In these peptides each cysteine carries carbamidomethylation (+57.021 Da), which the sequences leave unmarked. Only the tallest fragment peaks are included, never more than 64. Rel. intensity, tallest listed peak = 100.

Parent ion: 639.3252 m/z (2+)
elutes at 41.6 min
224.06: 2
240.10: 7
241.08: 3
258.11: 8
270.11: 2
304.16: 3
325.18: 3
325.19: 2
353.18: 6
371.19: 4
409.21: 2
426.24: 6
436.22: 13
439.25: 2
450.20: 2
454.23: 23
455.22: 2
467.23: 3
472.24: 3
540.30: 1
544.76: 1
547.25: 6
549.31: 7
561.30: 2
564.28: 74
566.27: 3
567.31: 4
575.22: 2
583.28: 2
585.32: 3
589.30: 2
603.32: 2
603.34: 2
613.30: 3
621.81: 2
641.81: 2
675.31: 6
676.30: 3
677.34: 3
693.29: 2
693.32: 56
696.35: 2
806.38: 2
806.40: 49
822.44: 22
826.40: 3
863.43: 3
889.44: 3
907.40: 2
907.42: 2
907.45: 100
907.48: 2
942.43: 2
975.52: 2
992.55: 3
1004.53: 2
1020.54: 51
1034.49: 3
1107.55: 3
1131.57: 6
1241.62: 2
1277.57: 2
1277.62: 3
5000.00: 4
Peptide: EQLTLEPYER
Probability: 50%
Close rivals: EQITLEPYER (prob. 50%)
The sequence fits with Ile and with Leu.
Observed mass: 1276.636 Da
Fragment annotation (top candidate): 304.16 [y2] | 467.23 [y3] | 564.28 [y4] | 693.32 [y5] | 806.40 [y6] | 907.45 [y7] | 454.23 [y7 2+] | 1020.54 [y8] | 258.11 [b2] | 371.19 [b3] | 472.24 [b4] | 585.32 [b5] | 450.20 [y3-NH3] | 547.25 [y4-NH3] | 675.31 [y5-H2O] | 676.30 [y5-NH3] | 889.44 [y7-H2O] | 1131.57 [y9-NH3] | 240.10 [b2-H2O] | 241.08 [b2-NH3] | 353.18 [b3-H2O] | 567.31 [b5-H2O] | 696.35 [b6-H2O]

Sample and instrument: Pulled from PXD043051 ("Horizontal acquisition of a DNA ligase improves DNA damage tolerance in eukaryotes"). Sample: Adineta vaga. Sample conditions: material: whole animal soluble protein extract. The peptides result from digestion with trypsin. Data acquired on timsTOF Pro.